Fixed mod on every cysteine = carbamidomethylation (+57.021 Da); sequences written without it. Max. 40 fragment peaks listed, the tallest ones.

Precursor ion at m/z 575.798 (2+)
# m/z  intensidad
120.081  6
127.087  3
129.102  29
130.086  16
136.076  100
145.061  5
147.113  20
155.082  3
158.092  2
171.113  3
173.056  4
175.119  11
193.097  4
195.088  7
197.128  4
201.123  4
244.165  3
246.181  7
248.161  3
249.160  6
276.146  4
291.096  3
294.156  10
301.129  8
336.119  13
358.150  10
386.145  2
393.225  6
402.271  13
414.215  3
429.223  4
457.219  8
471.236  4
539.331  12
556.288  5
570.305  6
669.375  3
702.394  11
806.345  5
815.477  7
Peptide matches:
1) N(+0.98)GYLYHGVVK	98%
Calculated monoisotopic mass: 1149.5819 Da | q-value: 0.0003 | Protein's organism: Treponema denticola | Neutral mass: 1149.581 Da | Order not fixed by the main ion series: N1-G2
Peak assignments: {"y1-H2O": 129.102, "y1-NH3": 130.086, "immonium Y": 136.076, "a2": 145.061, "y1": 147.113, "b2": 173.056, "int(HG)": 195.088, "y2": 246.181, "int(HGV)": 294.156, "int(YH)": 301.129, "b3": 336.119, "int(YHG)": 358.150, "int(HGVV)": 393.225, "y4": 402.271, "int(LYH)": 414.215, "int(YHGV)": 457.219, "int(LYHG)": 471.236, "y5": 539.331, "y6": 702.394, "b7": 806.345, "y7": 815.477}

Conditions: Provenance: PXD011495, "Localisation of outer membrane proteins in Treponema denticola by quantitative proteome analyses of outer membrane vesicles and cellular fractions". Species of origin: Treponema denticola ATCC 35405. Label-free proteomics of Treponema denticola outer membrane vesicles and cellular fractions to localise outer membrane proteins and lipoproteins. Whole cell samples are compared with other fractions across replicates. Sample conditions: strain: ATCC 35405. The peptides result from digestion with trypsin. Instrument used: Q Exactive.